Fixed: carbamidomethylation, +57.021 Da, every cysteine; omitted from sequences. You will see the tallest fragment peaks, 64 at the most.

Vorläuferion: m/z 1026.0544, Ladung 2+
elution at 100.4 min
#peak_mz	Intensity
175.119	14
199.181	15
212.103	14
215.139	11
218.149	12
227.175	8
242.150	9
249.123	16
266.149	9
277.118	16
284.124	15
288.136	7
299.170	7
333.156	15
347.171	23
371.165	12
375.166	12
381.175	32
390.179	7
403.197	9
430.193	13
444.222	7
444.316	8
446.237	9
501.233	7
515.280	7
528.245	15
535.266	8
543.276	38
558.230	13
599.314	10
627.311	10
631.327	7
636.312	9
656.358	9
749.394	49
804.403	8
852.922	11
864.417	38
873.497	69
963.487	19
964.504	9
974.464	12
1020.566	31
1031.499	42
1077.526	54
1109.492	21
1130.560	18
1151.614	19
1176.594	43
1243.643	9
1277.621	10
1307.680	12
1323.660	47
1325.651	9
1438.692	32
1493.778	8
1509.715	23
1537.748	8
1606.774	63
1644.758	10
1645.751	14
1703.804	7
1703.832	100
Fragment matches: 218.149 [y2], 444.316 [y4], 873.497 [y9], 1020.566 [y10], 1151.614 [y11], 1307.680 [y13], 227.175 [b2], 599.314 [b6-17], 1703.832 [b17-17], 199.181 [a2], 288.136 [internal-GVM], 299.170 [internal-LQG], 333.156 [internal-QGF], 430.193 [internal-PSSSA], 446.237 [internal-LQGF], 543.276 [internal-PSSSAL]
Matches:
#1 ILQGFGQGVMFPSSSALIAK	very likely
Modified residues: none; Molecular formula: C94H151N23O26S; Backbone bonds with an ion: 7 of 19; From protein: Major facilitator superfamily (MFS) profile domain-containing protein (g.30434, A0A1B6G330); Neutral mass: 2050.094 Da; Order not fixed by the main ion series: Q3-Q7, G8-V9, P12-A16, A19-K20

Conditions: Experimental condition: organism: Cuerna striata; material: spermatostyles (pooled from several males); extract: SDS-PAGE gel slice, in-gel tryptic digest; fraction: gel slice 2. The peptides come from proteins digested with trypsin. MS used: Orbitrap Fusion Lumos.